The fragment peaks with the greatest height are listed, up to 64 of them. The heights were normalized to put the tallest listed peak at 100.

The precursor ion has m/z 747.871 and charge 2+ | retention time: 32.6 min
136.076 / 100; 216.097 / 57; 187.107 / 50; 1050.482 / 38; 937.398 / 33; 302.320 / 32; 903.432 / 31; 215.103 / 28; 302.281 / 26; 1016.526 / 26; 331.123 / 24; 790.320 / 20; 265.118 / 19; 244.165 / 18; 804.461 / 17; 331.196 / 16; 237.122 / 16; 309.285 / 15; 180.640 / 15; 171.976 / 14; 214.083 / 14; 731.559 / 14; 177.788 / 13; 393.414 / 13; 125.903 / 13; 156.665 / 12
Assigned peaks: {"136.076": "immonium Y", "187.107": "a2", "215.103": "b2", "237.122": "int YT-28", "244.165": "y2", "265.118": "int YT", "331.196": "y3", "903.432": "y8", "1016.526": "y9"}
Ranking: {"DVYTLEQVESSPK": 0.90}
Modified residues: none
Elemental formula: C65H103N15O25
Matched intensity: 45%
Observed mass: 1493.727 Da

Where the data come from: Organisms in this study: Hordeum vulgare and Rhizopus arrhizus. The sample: treatment: solid-state fermentation with Rhizopus oryzae; material: brewer's spent grain. Digested with trypsin. The fragmentation method was HCD, and the measurements were made on Q Exactive HF.